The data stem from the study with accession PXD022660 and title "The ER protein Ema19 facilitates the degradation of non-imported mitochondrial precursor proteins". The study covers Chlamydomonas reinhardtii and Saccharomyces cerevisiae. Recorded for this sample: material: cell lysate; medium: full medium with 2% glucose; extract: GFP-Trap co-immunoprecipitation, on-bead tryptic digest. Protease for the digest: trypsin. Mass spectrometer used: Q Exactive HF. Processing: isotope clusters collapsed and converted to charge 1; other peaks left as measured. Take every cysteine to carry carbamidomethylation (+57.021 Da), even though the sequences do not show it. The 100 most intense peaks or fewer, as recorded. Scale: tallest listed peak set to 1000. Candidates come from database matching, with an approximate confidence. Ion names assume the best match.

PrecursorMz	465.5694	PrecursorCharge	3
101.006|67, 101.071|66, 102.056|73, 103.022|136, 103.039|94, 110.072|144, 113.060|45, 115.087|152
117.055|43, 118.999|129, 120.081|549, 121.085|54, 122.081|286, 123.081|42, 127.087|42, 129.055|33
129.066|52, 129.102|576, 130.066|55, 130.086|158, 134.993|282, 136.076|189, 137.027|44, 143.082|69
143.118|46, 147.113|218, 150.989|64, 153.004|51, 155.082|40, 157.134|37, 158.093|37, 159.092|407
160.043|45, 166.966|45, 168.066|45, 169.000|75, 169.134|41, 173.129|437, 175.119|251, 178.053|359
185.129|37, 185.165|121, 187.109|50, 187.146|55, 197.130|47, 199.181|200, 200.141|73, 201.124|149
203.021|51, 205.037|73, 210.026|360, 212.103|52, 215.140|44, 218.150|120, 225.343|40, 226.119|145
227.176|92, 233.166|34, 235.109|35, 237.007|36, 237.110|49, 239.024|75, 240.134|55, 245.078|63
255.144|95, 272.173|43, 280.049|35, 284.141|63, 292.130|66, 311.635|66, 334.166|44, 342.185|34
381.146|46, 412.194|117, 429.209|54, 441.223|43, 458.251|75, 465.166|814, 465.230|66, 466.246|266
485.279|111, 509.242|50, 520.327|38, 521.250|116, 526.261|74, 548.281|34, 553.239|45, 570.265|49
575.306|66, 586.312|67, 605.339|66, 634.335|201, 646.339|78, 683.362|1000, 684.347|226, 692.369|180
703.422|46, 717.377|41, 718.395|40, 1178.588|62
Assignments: 175.12 y1 +R, 272.17 y2 +P, 458.25 y3 +W, 586.31 y4 +Q, 683.36 y5 +P, 342.19 y5 2+, 200.14 b2 +AK, 429.21 b4 +DN, 526.26 b5 +P, 158.09 y1-NH3, 255.14 y2-NH3, 441.22 y3-NH3, 509.24 b5-NH3, 101.07 immonium Q, 159.09 immonium W
Interpretation: AKDNPWPQWPR, probability 99%
Mods: none; Intensity explained: 19%; Cleavages seen: 8 of 10; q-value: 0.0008; From protein: Glutamate synthase [NADH] (GLT1, Q12680); Position in protein: 1962-1972